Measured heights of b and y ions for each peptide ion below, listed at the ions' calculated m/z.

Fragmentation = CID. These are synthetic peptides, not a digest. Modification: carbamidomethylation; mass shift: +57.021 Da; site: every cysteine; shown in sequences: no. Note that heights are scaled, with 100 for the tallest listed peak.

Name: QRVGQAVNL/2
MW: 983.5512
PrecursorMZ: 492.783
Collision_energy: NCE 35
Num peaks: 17
246.145 52 y2
285.167 14 b2
320.680 2 b6++
345.213 8 y3
370.214 8 b7++
384.235 5 b3
416.250 12 y4
427.236 59 b8++
428.754 3 y8++
441.257 6 b4
544.309 3 y5
569.315 14 b5
601.330 3 y6
640.353 11 b6
700.399 17 y7
739.421 100 b7
853.464 3 b8

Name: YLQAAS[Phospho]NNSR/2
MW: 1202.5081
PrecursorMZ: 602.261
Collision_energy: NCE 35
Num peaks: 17
175.119 3 y1
277.155 24 b2
364.640 3 y6++
400.158 2 y7++
405.213 42 b3
464.188 69 y8++
476.250 29 b4
490.237 2 y4
520.730 15 y9++
547.287 46 b5
657.235 100 y5
728.272 78 y6
799.309 89 y7
828.329 3 b7
927.368 11 y8
1029.404 4 b9
1040.452 1 y9

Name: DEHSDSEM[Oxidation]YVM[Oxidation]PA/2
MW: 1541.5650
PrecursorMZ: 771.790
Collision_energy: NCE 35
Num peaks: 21
245.077 1 b2
334.143 16 y3
433.212 2 y4
469.168 1 b4
555.688 2 b9++
584.195 3 b5
596.275 5 y5
605.222 3 b10++
649.755 1 y11++
671.227 3 b6
678.740 21 b11++
714.276 2 y12++
727.266 16 b12++
743.310 5 y6
800.269 2 b7
872.353 1 y7
947.305 7 b8
959.385 1 y8
1110.368 6 b9
1209.436 37 b10
1356.472 100 b11

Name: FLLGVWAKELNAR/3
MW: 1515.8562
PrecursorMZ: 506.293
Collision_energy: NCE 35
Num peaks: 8
261.160 10 b2
360.199 3 y3
374.244 2 b3
494.272 3 y8++
543.806 1 y9++
572.317 19 y10++
628.859 100 y11++
685.401 5 y12++

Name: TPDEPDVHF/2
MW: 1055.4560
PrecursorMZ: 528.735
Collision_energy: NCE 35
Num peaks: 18
166.086 4 y1
199.108 11 b2
303.145 14 y2
307.650 6 y5++
314.135 12 b3
402.214 82 y3
429.685 3 y7++
443.177 45 b4
446.196 83 b8++
478.211 100 y8++
517.241 4 y4
614.293 76 y5
655.257 82 b6
743.336 8 y6
754.325 22 b7
858.363 32 y7
891.384 6 b8
955.416 3 y8

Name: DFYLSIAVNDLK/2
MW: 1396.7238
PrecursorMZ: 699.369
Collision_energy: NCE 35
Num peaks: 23
260.197 9 y2
263.103 6 b2
375.224 9 y3
426.166 41 b3
430.248 6 y8++
486.790 3 y9++
489.267 47 y4
539.250 38 b4
568.322 38 y10++
588.335 62 y5
626.282 41 b5
641.856 16 y11++
659.372 100 y6
739.366 47 b6
772.456 34 y7
810.403 44 b7
859.488 84 y8
909.472 31 b8
972.572 28 y9
1023.515 3 b9
1135.636 16 y10
1138.542 16 b10
1251.626 16 b11

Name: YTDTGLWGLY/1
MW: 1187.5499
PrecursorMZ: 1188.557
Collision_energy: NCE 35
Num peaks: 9
481.193 1 b4
538.214 11 b5
651.298 13 b6
708.372 4 y6
809.419 10 y7
837.378 37 b7
894.399 18 b8
924.446 2 y8
1007.483 100 b9

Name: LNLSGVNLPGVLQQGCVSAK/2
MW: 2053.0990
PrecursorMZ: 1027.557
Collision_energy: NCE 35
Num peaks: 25
305.182 1 y3
564.281 1 y5
584.340 3 b6
621.302 5 y6
622.327 3 y12++
698.383 3 b7
749.361 7 y7
811.467 25 b8
813.935 2 y16++
857.451 4 y17++
877.420 8 y8
913.993 6 y18++
990.504 19 y9
1064.610 6 b11
1089.572 2 y10
1146.594 3 y11
1177.694 4 b12
1243.646 100 y12
1305.753 2 b13
1356.730 11 y13
1433.811 2 b14
1470.773 14 y14
1569.842 1 y15
1626.863 2 y16
1749.932 2 b17

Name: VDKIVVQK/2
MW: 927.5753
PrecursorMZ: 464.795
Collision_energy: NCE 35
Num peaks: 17
147.113 7 y1
215.103 9 b2
275.171 8 y2
327.713 3 b6++
343.198 9 b3
357.747 100 y6++
374.240 23 y3
391.742 2 b7++
415.261 45 y7++
456.282 64 b4
473.308 44 y4
555.350 15 b5
586.392 72 y5
654.419 12 b6
714.487 27 y6
782.477 13 b7
829.514 10 y7

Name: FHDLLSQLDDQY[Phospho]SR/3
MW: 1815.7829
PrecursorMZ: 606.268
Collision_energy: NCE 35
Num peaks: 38
175.119 4 y1
200.584 3 b3++
253.094 1 y3++
257.126 2 b4++
262.151 10 y2
285.135 6 b2
313.668 3 b5++
317.123 3 y4++
357.184 10 b6++
374.637 24 y5++
400.162 1 b3
421.214 10 b7++
432.150 23 y6++
477.756 54 b8++
488.692 41 y7++
505.181 36 y3
513.246 15 b4
535.269 53 b9++
552.721 14 y8++
592.783 26 b10++
596.238 100 y9++
626.330 29 b5
633.239 16 y4
652.780 11 y10++
656.812 23 b11++
709.322 6 y11++
713.362 13 b6
748.266 28 y5
766.835 9 y12++
778.327 32 b12++
821.843 10 b13++
835.365 8 y13++
841.420 38 b7
863.293 52 y6
954.504 16 b8
976.377 12 y7
1069.531 8 b9
1184.558 2 b10

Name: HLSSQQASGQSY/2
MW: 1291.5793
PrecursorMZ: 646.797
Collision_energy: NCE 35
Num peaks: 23
251.150 4 b2
269.113 27 y2
338.182 2 b3
376.688 1 b7++
397.172 3 y3
420.204 2 b8++
425.214 1 b4
454.193 10 y4
512.744 9 b10++
541.225 32 y5
553.273 10 b5
556.260 100 b11++
612.262 18 y6
681.331 21 b6
740.321 10 y7
752.369 49 b7
839.401 31 b8
868.380 2 y8
896.422 7 b9
955.412 3 y9
1024.481 48 b10
1042.444 1 y10
1111.513 4 b11